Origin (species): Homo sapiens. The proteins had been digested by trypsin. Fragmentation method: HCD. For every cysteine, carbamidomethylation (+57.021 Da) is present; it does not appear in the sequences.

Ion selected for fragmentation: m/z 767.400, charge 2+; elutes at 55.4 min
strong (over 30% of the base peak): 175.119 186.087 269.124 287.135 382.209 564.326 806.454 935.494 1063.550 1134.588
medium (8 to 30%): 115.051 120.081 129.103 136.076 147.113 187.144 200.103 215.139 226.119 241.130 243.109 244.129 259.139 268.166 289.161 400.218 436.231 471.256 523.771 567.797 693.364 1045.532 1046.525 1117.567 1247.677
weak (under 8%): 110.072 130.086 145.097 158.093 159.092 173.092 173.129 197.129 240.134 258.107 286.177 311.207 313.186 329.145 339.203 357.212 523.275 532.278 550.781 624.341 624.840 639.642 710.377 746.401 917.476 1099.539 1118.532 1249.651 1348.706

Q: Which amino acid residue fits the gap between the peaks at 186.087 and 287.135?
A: gap=101.048; residue=threonine (T); residue mass=101.048

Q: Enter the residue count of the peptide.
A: Peptide length = 13 residues.

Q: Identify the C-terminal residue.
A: Arginine, i.e. R.

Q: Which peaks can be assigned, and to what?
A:
y(1) +R 175.12
y(2) +N 289.16
y(3) +F 436.23
y(4) +K 564.33
y(5) +E 693.36
y(6) +L 806.45
y(7) +E 935.49
y(8) +Q 1063.55
y(8)++ 532.28
y(9) +A 1134.59
y(9)++ 567.80
y(10) +L 1247.68
y(10)++ 624.34
y(11) +T 1348.71
y(12)++ +A 710.38
b(1) +[+43.0058]-A 115.05
b(2) +A 186.09
b(3) +T 287.14
b(4) +L 400.22
b(5) +A 471.26
y(7)-H2O 917.48
y(8)-H2O 1045.53
y(8)-NH3 1046.53
y(8)-H2O++ 523.28
y(8)-NH3++ 523.77
y(9)-NH3 1117.57
b(3)-H2O 269.12
b(4)-H2O 382.21
a(2) 158.09
a(3) 259.14
internal-AT-CO 145.10
internal-AT 173.09
internal-TL-CO 187.14
internal-TL-H2O 197.13
internal-AQ 200.10
internal-TL 215.14
internal-QE 258.11
internal-ATL-H2O 268.17
internal-ATL 286.18
internal-LAQ 313.19
internal-AQE 329.15
internal-ATLA 357.21
immonium F 120.08
y(10)++ 13C 624.84

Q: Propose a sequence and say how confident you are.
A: [+43.0058]-AATLAQELEKFNR
Confidence: 90%

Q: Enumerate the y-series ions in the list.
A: y1, y2, y3, y4, y5, y6, y7, y8, y9, y10, y11 and y12.

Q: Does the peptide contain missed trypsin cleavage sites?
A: Missed after K10; count 1.